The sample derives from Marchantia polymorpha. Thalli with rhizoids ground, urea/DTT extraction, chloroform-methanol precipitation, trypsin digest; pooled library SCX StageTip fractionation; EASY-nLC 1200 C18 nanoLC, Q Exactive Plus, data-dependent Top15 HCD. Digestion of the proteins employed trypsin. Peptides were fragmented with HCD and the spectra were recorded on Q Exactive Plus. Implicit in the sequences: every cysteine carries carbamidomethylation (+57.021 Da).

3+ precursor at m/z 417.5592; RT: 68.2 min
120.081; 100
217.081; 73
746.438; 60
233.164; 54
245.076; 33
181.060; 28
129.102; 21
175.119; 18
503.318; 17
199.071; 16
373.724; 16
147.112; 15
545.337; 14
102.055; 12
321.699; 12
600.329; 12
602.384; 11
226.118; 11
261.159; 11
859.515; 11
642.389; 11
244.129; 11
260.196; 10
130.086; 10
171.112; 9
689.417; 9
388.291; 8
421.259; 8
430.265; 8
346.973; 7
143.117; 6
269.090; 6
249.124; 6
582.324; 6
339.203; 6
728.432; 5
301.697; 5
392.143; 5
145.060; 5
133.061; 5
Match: DEFLGSVDKLK
Certainty: 99%
Next best: none close
Modified residues: none
Elemental formula: C56H91N13O19
Monoisotopic mass: 1249.6554 Da
Mass error: +0.3 ppm
Intensity explained: 77%
Bonds covered: 9 of 10
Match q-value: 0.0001
Order not shown by the fragments: D1-E2
Interpreted peaks:
120.081; 100 (imm F)
217.081; 73 (a2)
746.438; 60 (y7)
233.164; 54 (int. FL-CO)
245.076; 33 (b2)
181.060; 28 (unassigned)
129.102; 21 (y1-H2O)
175.119; 18 (unassigned)
503.318; 17 (y4)
199.071; 16 (unassigned)
373.724; 16 (y7++)
147.112; 15 (y1)
545.337; 14 (unassigned)
102.055; 12 (imm E)
321.699; 12 (unassigned)
600.329; 12 (unassigned)
602.384; 11 (y5)
226.118; 11 (unassigned)
261.159; 11 (int. FL)
859.515; 11 (y8)
642.389; 11 (unassigned)
244.129; 11 (int. DK)
260.196; 10 (y2)
130.086; 10 (y1-NH3)
171.112; 9 (int. LG)
689.417; 9 (y6)
388.291; 8 (y3)
421.259; 8 (y8-H2O++)
430.265; 8 (y8++)
346.973; 7 (unassigned)
143.117; 6 (int. LG-CO)
269.090; 6 (unassigned)
249.124; 6 (unassigned)
582.324; 6 (unassigned)
339.203; 6 (unassigned)
728.432; 5 (y7-H2O)
301.697; 5 (y5++)
392.143; 5 (b3)
145.060; 5 (int. GS)
133.061; 5 (unassigned)